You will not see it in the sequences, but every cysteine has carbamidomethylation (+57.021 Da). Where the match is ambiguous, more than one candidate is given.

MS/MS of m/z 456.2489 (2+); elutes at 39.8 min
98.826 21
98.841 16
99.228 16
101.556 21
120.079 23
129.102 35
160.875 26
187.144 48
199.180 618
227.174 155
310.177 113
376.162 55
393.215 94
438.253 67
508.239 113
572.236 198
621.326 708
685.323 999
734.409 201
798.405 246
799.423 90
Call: LLLDM[Oxidation]YK, 0.99
PTMs: oxidation on M5; Calculated mass: 910.4834 Da; Share of listed intensity explained: 90%; Cleavages seen: 4 of 6; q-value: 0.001; Source protein: E3 ubiquitin-protein ligase Bre1 (Bre1, Q9VRP9); Protein's organism: Drosophila melanogaster
Peaks accounted for:
| m/z | ion |
|---|---|
| 685.323 | y5+ |
| 621.326 | y5-CH4SO+ |
| 199.180 | a2+ |
| 798.405 | y6+ |
| 734.409 | y6-CH4SO+ |
| 572.236 | y4+ |
| 227.174 | b2+ |
| 310.177 | y2+ |
| 508.239 | y4-CH4SO+ |
| 393.215 | y3-CH4SO+ |
| 129.102 | y1-H2O+ |

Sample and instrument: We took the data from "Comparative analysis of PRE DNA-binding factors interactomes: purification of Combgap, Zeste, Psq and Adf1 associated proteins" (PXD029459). The sample analysed here came from Drosophila melanogaster. Experimental condition: strain: S2 cells; material: nuclear extract; extract: immunoprecipitation eluate. The digesting enzyme was trypsin. The spectra were recorded on Orbitrap Fusion Lumos.